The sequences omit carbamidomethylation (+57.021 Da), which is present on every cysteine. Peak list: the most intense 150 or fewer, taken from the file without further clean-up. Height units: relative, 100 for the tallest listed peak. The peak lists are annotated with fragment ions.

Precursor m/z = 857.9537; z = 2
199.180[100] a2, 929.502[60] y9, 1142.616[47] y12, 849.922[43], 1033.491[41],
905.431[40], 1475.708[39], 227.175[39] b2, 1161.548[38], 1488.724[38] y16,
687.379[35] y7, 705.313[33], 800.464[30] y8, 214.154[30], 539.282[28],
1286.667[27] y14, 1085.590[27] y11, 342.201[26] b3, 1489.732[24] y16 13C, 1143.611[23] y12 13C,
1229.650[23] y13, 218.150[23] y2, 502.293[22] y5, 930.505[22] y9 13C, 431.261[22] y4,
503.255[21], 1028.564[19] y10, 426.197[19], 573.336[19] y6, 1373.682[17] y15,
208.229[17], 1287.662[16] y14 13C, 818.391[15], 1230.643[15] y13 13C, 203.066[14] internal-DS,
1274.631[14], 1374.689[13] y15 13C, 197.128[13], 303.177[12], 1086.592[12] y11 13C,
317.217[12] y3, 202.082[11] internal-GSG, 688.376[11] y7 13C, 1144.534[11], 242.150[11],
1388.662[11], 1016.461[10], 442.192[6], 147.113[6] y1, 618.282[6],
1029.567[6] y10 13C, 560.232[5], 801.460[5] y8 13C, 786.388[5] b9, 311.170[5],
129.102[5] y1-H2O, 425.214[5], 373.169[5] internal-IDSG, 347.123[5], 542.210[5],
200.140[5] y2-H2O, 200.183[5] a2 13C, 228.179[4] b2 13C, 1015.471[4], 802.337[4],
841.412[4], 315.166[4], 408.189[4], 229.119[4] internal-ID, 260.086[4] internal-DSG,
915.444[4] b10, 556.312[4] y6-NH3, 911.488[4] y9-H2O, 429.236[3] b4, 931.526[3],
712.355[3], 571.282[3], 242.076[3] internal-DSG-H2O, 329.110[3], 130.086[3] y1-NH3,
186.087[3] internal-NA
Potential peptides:
1. LIDSGSGGVELNAANVAK (prob. 99%)
Mods: none | Error: +1.8 ppm | Explained intensity: 61% | Protein: Phosphate-binding protein (RAM_46195, A0A9R0P7J7) | Residues: 266-283 | Organism: Amycolatopsis mediterranei | Measured neutral mass: 1713.893 Da | Termini: one end was not made by the enzyme

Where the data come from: Origin (species): Amycolatopsis mediterranei S699. The sample: material: cells. Digestion of the proteins employed trypsin. Acquired on Q Exactive.